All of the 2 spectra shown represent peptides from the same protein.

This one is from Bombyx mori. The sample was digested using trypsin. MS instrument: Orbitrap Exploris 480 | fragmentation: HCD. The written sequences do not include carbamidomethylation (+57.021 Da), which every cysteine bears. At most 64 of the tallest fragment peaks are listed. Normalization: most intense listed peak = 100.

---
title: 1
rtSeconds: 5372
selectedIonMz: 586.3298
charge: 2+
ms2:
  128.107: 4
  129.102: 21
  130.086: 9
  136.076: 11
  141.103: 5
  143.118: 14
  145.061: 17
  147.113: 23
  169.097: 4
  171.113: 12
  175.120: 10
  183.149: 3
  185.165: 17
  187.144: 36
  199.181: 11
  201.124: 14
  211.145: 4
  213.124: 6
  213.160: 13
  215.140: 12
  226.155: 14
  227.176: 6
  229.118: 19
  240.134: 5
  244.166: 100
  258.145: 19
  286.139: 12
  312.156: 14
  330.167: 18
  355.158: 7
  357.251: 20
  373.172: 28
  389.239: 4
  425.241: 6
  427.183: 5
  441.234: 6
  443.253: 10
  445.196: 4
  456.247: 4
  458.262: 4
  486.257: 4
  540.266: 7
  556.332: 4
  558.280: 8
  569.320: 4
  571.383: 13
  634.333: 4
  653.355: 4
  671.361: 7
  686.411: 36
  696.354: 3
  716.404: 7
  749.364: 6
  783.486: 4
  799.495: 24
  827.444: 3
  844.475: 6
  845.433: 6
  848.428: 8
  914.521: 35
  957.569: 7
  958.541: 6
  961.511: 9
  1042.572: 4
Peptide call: SGLDLN[Deamidated]TILPK, probability 99%
Ion assignments: 129.10: y1-H2O, 130.09: y1-NH3, 143.12: int GL-CO, 145.06: b2, 147.11: y1, 171.11: int GL, 183.15: int LP-CO, 187.14: int TI-CO, 199.18: int IL-CO, 201.12: int LD-CO, 211.15: int LP, 215.14: int TI, 226.16: y2-H2O, 227.18: int IL, 229.12: int LD, 240.13: b3-H2O, 244.17: y2, 258.15: b3, 286.14: int GLD, 312.16: int LN[Deamidated]T-H2O, 330.17: int LN[Deamidated]T, 355.16: b4-H2O, 357.25: y3, 373.17: b4, 443.25: int LN[Deamidated]TI, 445.20: int DLN[Deamidated]T, 458.26: a5, 486.26: b5, 571.38: y5, 686.41: y6, 799.50: y7, 914.52: y8

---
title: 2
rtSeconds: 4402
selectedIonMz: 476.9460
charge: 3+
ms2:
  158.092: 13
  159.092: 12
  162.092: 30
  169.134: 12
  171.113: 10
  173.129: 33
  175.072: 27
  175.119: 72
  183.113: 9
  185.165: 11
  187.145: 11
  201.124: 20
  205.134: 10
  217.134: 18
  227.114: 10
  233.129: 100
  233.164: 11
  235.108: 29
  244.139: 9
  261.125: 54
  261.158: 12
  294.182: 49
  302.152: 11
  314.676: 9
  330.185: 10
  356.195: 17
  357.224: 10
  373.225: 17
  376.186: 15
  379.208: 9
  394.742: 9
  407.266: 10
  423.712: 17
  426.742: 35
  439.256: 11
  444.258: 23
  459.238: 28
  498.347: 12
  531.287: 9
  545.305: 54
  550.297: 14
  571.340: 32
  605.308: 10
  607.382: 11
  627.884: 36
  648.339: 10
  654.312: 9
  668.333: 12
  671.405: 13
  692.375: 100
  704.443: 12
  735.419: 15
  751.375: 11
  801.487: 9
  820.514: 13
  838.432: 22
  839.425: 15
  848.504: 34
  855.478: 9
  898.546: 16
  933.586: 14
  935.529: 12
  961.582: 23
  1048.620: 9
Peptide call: SSLSRPPPSLLFK, probability 99%
Ion assignments: 175.07: b2, 294.18: y2, 314.68: b6^2, 407.27: y3, 531.29: b5, 571.34: y10^2, 607.38: y5, 627.88: y11^2, 671.41: y12^2, 704.44: y6, 801.49: y7, 898.55: y8

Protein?
Antichymotrypsin-1 (Q03383).

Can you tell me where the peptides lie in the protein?
SGLDLNTILPK (298-308), SSLSRPPPSLLFK (360-372).

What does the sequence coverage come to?
A total of 24 of 400 residues (6%).